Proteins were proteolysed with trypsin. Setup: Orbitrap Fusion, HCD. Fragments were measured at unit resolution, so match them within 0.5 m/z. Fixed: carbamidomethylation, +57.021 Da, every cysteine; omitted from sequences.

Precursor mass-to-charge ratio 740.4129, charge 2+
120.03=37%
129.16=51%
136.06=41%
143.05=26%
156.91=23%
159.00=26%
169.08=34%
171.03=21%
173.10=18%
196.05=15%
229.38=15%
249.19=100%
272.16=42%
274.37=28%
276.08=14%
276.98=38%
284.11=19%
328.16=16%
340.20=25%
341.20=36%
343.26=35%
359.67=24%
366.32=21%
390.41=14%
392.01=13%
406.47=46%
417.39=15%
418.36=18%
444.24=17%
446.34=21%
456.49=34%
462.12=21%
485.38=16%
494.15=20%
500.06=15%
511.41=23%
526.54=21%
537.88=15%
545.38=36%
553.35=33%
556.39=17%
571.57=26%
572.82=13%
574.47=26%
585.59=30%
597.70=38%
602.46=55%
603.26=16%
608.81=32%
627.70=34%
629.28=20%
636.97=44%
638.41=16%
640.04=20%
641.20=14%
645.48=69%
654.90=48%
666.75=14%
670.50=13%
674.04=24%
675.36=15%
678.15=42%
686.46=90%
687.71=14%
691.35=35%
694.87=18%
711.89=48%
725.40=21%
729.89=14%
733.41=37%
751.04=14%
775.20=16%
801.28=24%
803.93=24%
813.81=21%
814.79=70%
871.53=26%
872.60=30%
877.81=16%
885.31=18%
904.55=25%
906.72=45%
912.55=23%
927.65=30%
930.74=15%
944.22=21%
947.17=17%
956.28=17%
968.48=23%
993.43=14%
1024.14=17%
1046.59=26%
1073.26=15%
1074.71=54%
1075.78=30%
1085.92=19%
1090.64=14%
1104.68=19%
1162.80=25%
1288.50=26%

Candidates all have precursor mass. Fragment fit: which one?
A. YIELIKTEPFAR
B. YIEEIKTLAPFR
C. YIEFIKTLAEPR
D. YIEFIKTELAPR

The peptide is YIEFIKTELAPR (D). Looking at matched b and y ions, we get 5 for A, 7 for B, 13 for C and 15 for D.

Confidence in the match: 99%
Annotation:
imm. F: 120.03
a2: 249.19
y2: 272.16
b2: 276.98
y3: 343.26
b3: 406.47
y4: 456.49
y9^2: 537.88
b4: 553.35
y5: 585.59
y10^2: 602.46
a5: 638.41
y6: 686.46
y7: 814.79
y8: 927.65
y9: 1074.71
y9 iso1: 1075.78